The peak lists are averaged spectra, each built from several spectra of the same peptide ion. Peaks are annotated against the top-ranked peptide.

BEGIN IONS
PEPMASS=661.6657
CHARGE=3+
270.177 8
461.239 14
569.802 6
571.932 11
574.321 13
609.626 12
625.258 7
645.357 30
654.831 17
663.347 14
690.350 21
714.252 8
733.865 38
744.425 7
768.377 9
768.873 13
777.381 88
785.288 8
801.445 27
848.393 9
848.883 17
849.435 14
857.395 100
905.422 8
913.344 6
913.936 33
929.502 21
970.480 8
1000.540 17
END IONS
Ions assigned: 461.239 = y4, 574.321 = y5, 645.357 = y6, 744.425 = y7, 801.445 = y8, 929.502 = y9, 1000.540 = y10, 654.831 = y13 2+, 690.350 = y14 2+, 733.865 = y15 2+, 777.381 = y16 2+, 857.395 = y17 2+, 571.932 = y17 3+, 913.936 = y18 2+, 609.626 = y18 3+, 270.177 = b3, 768.377 = y16-H2O 2+, 768.873 = y16-NH3 2+, 848.393 = y17-H2O 2+, 848.883 = y17-NH3 2+, 905.422 = y18-NH3 2+
Possible identities:
- GVIC[+57.0215]SSAGNHAQGVALSAQR (confidence 0.99)
Modifications: carbamidomethylation on C4; Molecular formula: C80H135N29O28S; Theoretical neutral mass: 1981.9752 Da; Share of listed intensity explained: 88%; Order taken from the database: G1-V2, G8-H10, S17-R20

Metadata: Origin (species): Zea mays. Fragmentation used: CID.